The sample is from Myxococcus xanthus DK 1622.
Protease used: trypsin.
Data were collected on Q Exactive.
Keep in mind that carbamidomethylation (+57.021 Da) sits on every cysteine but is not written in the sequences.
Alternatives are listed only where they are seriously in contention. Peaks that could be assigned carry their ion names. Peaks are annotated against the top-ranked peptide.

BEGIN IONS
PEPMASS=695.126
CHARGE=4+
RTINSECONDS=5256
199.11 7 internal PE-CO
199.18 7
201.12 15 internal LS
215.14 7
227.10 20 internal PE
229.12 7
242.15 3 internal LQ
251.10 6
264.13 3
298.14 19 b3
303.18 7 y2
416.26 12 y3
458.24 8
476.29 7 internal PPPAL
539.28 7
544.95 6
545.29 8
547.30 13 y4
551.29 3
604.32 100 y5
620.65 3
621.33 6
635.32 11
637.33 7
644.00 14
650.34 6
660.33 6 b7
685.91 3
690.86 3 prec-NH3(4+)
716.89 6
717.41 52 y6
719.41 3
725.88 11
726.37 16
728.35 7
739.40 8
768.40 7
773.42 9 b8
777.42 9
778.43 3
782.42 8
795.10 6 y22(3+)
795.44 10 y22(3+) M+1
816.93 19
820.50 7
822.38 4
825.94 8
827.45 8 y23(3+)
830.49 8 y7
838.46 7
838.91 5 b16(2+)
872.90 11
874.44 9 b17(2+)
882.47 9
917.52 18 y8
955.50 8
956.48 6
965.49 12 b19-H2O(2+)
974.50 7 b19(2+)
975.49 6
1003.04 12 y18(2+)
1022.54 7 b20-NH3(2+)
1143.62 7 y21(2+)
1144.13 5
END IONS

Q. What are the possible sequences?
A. APEPPPALPPEREHASALSLLGMLQR [confident]